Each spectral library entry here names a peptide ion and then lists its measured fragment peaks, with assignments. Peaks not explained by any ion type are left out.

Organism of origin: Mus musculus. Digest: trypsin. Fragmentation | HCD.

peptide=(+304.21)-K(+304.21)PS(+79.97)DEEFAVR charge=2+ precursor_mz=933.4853
175.119(14.0) y1
257.161(2.2) y2-NH3
274.186(2.2) y2
305.214(7.3) whole tag
345.224(3.1) y3
492.292(10.0) y4
621.334(7.6) y5
709.519(4.6) a1
712.389(2.7) b7-H3PO4^2
732.365(4.0) y6-H2O
737.515(25.0) b1
747.907(5.9) b8-H3PO4^2
750.376(25.9) y6
797.438(2.6) b9-H3PO4^2
865.402(5.8) y7
884.495(100.0) precursor-H3PO4^2
903.588(2.9) b3-H3PO4
1018.614(4.0) b4-H3PO4
1031.476(33.1) y9-H3PO4
1494.807(2.2) b8-H3PO4
How sure: almost certain